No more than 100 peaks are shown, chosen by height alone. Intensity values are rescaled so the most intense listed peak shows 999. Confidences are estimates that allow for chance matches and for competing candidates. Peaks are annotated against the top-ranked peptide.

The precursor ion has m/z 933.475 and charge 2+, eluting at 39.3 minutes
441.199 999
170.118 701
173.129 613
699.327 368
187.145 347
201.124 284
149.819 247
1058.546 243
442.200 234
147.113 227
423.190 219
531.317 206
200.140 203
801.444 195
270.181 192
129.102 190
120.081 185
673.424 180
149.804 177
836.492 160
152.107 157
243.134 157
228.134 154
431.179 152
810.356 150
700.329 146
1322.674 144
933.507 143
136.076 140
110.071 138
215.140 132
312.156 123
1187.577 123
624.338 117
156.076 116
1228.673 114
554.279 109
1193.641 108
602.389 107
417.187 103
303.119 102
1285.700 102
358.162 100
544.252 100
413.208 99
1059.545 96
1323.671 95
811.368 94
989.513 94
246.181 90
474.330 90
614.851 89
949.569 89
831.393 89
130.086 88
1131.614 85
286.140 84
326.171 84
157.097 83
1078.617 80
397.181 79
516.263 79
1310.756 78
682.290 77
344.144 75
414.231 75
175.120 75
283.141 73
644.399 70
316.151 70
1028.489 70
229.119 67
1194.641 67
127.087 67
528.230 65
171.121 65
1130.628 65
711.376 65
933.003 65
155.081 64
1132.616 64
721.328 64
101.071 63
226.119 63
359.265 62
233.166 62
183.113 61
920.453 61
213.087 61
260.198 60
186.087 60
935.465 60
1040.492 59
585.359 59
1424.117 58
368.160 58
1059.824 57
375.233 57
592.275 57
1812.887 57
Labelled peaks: 147.11 = y1 +K | 260.20 = y2 +L | 474.33 = y3 +K[hydroxyisobutyryl] | 602.39 = y4 +Q | 673.42 = y5 +A | 836.49 = y6 +Y | 949.57 = y7 +L | 1078.62 = y8 +E | 1193.64 = y9 +D | 1322.67 = y10 +E | 201.12 = b2 +SI | 316.15 = b3 +D | 431.18 = b4 +D | 129.10 = y1-H2O | 130.09 = y1-NH3 | 585.36 = y4-NH3 | 183.11 = b2-H2O | 173.13 = a2 | 344.14 = internal IDD | 358.16 = internal DLE | 101.07 = imm. Q | 136.08 = imm. Y | 1194.64 = y9 M+1 | 1323.67 = y10 M+1
Rank 1: SIDDLEDELYAQK[hydroxyisobutyryl]LK
Confidence: 0.90
Formula: C82H132N18O31
Calculated monoisotopic mass: 1864.9306 Da
Backbone bonds with an ion: 13 of 14
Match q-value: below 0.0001
Stretches of unproven order: S1-I2

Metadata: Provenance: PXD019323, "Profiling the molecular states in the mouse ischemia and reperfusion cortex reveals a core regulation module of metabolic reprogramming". Sample organism: Mus musculus. Digestion enzyme: trypsin. Spectra were recorded on Q Exactive Plus using HCD fragmentation.